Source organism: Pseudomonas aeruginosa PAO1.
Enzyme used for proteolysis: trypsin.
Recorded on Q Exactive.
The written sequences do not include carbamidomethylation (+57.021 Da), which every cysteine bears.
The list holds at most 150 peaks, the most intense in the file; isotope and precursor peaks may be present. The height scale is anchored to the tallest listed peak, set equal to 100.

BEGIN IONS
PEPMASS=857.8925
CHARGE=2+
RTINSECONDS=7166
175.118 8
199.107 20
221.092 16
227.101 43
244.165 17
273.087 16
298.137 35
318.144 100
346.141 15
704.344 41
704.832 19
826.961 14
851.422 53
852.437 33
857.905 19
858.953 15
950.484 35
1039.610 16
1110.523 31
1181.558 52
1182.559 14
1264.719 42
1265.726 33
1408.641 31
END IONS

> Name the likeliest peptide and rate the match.
YGSPEACVFTEEVAR
Match probability: 0.99

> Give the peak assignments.
175.12 = y1, 221.09 = b2, 298.14 = int PEA, 704.34 = y6, 851.42 = y7, 950.48 = y8, 1110.52 = y9, 1181.56 = y10, 1182.56 = y10 isotope

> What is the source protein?
Vitamin B12-dependent ribonucleotide reductase (nrdJa, Q9HT76), residues 432 to 446.

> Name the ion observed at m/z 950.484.
The ion at m/z 950.484 is y8, corresponding to the last 8 residues (VFTEEVAR), charge 1+.